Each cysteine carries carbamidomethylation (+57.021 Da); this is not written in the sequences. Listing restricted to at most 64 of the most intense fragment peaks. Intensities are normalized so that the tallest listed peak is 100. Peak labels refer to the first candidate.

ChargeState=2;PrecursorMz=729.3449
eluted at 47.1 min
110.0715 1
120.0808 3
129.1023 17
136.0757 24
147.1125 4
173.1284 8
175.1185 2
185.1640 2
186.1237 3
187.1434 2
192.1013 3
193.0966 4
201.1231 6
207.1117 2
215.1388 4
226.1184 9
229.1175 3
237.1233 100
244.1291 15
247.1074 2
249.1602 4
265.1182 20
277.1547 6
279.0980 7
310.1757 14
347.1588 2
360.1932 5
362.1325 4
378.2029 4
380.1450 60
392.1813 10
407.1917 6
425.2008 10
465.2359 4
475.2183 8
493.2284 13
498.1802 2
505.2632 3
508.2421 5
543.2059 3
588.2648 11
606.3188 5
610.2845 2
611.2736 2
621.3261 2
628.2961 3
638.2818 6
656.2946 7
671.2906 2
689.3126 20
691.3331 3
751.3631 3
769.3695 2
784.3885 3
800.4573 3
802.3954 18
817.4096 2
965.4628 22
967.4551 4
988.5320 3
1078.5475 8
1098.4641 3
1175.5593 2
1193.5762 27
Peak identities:
* 310.1757 = y2+
* 425.2008 = y3+
* 588.2648 = y4+
* 689.3126 = y5+
* 802.3954 = y6+
* 965.4628 = y7+
* 1078.5475 = y8+
* 1193.5762 = y9+
* 265.1182 = b2+
* 380.1450 = b3+
* 493.2284 = b4+
* 656.2946 = b5+
* 769.3695 = b6+
* 407.1917 = y3-H2O+
* 784.3885 = y6-H2O+
* 1175.5593 = y9-H2O+
* 247.1074 = b2-H2O+
* 362.1325 = b3-H2O+
* 475.2183 = b4-H2O+
* 638.2818 = b5-H2O+
* 751.3631 = b6-H2O+
* 237.1233 = a2+
* 465.2359 = a4+
* 628.2961 = a5+
* 187.1434 = int. IT-CO
* 201.1231 = int. DL-CO
* 215.1388 = int. IT
* 229.1175 = int. DL
* 244.1291 = int. DK
* 249.1602 = int. LY-CO
* 277.1547 = int. LY
* 279.0980 = int. YD
* 360.1932 = int. YIT-H2O
* 378.2029 = int. YIT
* 392.1813 = int. YDL
* 505.2632 = int. DLYI
* 508.2421 = int. TYDK
* 136.0757 = imm(Y)
ID: TYDLYITYDKY [0.99]
Formula: C70H96N12O22
Monoisotopic mass: 1456.6762 Da
Share of listed intensity explained: 83%
Backbone bonds with an ion: 8 of 10
Source protein: Ubiquitin-like-conjugating enzyme ATG3 (ATG3, Q9NT62)
Position in protein: 199-209
Species: Homo sapiens
Measured neutral mass: 1456.675 Da
Order not shown by the fragments: T1-Y2, K10-Y11

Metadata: Sampled organism(s): Homo sapiens. Fragmentation by HCD.